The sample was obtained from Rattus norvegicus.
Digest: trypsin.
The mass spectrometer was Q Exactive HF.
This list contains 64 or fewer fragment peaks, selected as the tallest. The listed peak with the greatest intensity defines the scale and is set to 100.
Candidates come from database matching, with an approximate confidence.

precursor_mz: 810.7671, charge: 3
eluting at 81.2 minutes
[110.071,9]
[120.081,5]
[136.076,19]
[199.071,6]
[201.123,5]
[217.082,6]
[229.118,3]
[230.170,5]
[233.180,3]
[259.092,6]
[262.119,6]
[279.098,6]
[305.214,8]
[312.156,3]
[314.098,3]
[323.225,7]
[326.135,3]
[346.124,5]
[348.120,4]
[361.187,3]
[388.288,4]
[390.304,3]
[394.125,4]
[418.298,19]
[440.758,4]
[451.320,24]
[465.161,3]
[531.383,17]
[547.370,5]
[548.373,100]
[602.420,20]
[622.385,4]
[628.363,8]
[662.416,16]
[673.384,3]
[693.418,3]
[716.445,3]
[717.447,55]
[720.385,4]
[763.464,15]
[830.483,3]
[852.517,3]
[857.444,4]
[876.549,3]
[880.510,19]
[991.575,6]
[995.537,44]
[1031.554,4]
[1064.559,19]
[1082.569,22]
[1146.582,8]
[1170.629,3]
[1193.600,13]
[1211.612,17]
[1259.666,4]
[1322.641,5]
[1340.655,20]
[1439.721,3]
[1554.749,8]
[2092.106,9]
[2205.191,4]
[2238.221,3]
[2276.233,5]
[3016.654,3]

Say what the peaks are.
136.076 -> imm Y, 199.071 -> internal SE-H2O, 201.123 -> internal EV-CO, 217.082 -> internal SE, 229.118 -> internal EV, 259.092 -> internal EE, 279.098 -> internal DY, 305.214 -> intact tag, 346.124 -> internal SEE, 390.304 -> a1+, 394.125 -> internal DYD, 418.298 -> b1+, 451.320 -> y1+, 465.161 -> internal ADYD, 531.383 -> b2+, 548.373 -> y2+, 602.420 -> b3+, 662.416 -> y3+, 717.447 -> b4+, 763.464 -> y4+, 852.517 -> a5+, 876.549 -> y5+, 880.510 -> b5+, 991.575 -> y6+, 995.537 -> b6+, 1064.559 -> b7-H2O+, 1082.569 -> b7+, 1193.600 -> b8-H2O+, 1211.612 -> b8+, 1322.641 -> b9-H2O+, 1340.655 -> b9+, 1439.721 -> b10+, 1554.749 -> b11+

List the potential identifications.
{"[TMTpro]-ILADYDSEEVDLTNPK[TMTpro]": "99%"}

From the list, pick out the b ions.
b1, b2, b3, b4, b5, b6, b7, b8, b9, b10 and b11.

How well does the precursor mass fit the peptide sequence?
m/z (calc) = 810.7680; error = -1.2 ppm.

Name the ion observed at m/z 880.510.
The identity of the m/z 880.510 peak is b5+: the first 5 residues (ILADY), charge 1+.